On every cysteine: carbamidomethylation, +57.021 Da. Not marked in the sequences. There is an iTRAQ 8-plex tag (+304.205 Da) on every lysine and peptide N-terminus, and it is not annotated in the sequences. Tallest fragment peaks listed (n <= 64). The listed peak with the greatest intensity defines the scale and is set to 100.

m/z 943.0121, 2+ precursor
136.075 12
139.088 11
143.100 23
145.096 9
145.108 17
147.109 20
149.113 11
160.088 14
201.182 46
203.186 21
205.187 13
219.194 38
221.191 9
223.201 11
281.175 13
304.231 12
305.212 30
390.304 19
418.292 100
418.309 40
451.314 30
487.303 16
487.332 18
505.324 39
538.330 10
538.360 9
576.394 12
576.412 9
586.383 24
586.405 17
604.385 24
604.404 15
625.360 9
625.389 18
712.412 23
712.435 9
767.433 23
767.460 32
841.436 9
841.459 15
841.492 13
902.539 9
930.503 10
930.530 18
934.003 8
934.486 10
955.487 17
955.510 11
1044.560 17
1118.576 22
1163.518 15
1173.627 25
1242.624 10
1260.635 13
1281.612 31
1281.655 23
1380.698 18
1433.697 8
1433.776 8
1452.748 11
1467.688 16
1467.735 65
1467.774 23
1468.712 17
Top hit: ISVYYNESSSK
Probability correct: 99%
Alternative assignments: none in contention
Elemental formula: C70[13C]14H133N19[15N]2O27 | Monoisotopic mass: 1884.0090 Da | Cleavages seen: 10 of 10 | Protein: Tubulin beta-6 chain (Tubb6, Q922F4) | Organism: Mus musculus | Order taken from the database: none
Assigned peaks: 451.314 (y1), 538.360 (y2), 625.389 (y3), 712.412 (y4), 841.459 (y5), 955.510 (y6), 1118.576 (y7), 1281.612 (y8), 1380.698 (y9), 1467.735 (y10), 418.292 (b1), 505.324 (b2), 604.404 (b3), 767.460 (b4), 930.530 (b5), 1044.560 (b6), 1173.627 (b7), 1260.635 (b8), 586.383 (b3-H2O), 1242.624 (b8-H2O), 390.304 (a1), 576.394 (a3), 934.003 (parent-H2O++), 934.486 (parent-NH3++), 136.075 (Imm-Y), 305.212 (intact tag)

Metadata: The sample was taken from Mus musculus. Sample details: material: cultured fibroblast cells; time: 24 h treatment; medium: DMEM with 10% fetal bovine serum; mixed in run: normal NIH-3T3 and Ras-transformed NIH-3T3 cells treated with vehicle (DMSO), geldanamycin, PU-H71 or pochoxime A. Enzymatic digestion was performed using trypsin. What were the spectra measured on? TripleTOF 5600.